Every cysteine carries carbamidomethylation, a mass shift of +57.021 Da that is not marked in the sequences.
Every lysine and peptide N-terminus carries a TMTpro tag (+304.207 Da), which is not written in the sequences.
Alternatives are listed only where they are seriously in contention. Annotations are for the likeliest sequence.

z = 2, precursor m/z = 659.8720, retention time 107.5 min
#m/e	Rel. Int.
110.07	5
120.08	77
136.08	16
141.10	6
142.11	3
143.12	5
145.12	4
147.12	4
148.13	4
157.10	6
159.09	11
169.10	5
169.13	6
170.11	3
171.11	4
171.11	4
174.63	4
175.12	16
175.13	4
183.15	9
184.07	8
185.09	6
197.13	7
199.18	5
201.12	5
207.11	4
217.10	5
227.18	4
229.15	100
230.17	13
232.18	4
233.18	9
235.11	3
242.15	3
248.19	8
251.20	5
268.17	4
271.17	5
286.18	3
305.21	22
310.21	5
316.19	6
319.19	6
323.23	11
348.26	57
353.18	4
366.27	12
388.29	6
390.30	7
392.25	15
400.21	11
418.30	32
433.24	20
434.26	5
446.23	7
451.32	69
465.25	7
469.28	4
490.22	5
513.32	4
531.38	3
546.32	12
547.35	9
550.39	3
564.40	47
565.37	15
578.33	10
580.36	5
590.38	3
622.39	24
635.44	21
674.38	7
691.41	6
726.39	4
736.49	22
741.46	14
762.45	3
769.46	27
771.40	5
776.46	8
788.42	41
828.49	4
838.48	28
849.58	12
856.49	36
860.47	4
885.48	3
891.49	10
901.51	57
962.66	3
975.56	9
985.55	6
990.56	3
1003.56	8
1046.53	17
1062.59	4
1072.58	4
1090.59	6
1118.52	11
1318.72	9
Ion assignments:
* 120.08 = imm(F)
* 229.15 = y2
* 305.21 = tag ion
* 316.19 = y3
* 390.30 = a1
* 418.30 = b1
* 565.37 = b2
* 622.39 = b3
* 741.46 = a4
* 769.46 = b4
* 828.49 = a5
* 838.48 = b5-H2O
* 856.49 = b5
* 975.56 = a6
* 985.55 = b6-H2O
* 1003.56 = b6
* 1062.59 = a7
* 1072.58 = b7-H2O
* 1090.59 = b7
Shortlist:
  LFGFSFSPL: 0.99
Formula: C60[13C]7H96N10[15N]2O15
Bonds covered: 7 of 8
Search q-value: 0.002
Termini: one end was not made by the enzyme
Residues the ladder does not order: P8-L9

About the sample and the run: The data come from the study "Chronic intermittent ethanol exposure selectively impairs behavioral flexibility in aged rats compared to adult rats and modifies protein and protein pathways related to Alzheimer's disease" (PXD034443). Organism: Rattus norvegicus. The sample: material: hippocampus; time: aged (70 weeks old at start); tmt mix: ethanol gavage and water gavage rats; fraction: 4. The peptides result from digestion with trypsin. Instrument for these spectra: Q Exactive HF.